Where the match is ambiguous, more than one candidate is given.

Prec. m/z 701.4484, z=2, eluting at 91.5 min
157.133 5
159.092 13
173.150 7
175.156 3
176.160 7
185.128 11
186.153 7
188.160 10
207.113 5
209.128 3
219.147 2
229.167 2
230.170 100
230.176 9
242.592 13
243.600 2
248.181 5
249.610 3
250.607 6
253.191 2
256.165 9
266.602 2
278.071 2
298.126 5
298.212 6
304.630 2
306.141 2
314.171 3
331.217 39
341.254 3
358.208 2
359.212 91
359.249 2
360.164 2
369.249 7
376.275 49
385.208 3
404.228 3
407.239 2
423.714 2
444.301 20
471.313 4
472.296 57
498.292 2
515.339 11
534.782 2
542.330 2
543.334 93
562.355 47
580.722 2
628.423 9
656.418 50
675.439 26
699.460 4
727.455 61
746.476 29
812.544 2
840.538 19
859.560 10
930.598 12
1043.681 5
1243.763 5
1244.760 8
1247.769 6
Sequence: (+229.16)-EIAIALWK(+229.16) 99%
Formula: C62[13C]8H114N12[15N]2O15 | Theoretical neutral mass: 1400.8797 Da | Mass error: +1.8 ppm | Matched intensity: 84% | Organism: Mus musculus | Neutral mass: 1400.882 Da | Order taken from the database: none
Interpreted peaks: 376.275 [y1] | 562.355 [y2] | 675.439 [y3] | 746.476 [y4] | 859.560 [y5] | 930.598 [y6] | 1043.681 [y7] | 359.212 [b1] | 472.296 [b2] | 543.334 [b3] | 656.418 [b4] | 727.455 [b5] | 840.538 [b6] | 359.249 [y1-17] | 331.217 [a1] | 444.301 [a2] | 515.339 [a3] | 628.423 [a4] | 699.460 [a5] | 812.544 [a6] | 157.133 [internal IA-28] | 185.128 [internal IA] | 256.165 [internal AIA] | 298.212 [internal IAI] | 369.249 [internal IAIA] | 159.092 [imm(W)] | 230.170 [tag ion]

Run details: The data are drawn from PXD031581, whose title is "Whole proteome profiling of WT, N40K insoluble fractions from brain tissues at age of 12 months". Sample: Mus musculus. Insoluble proteome of hippocampus from 12-month-old wild-type and N40K transgenic mice (splicing-related Alzheimer's disease model) was profiled to find protein changes in insoluble fractions. Samples were TMT-multiplexed and fractionated by basic pH reverse-phase chromatography before LC-MS/MS. Sample conditions: run type: fraction series; material: hippocampus; time: 12 months of age; extract: RIPA-insoluble fraction (8 M urea, 2% SDS); tmt mix: wild type and N40K transgenic; fraction: 30. Cleaved with trypsin. Instrument: Q Exactive HF (fragmentation by HCD).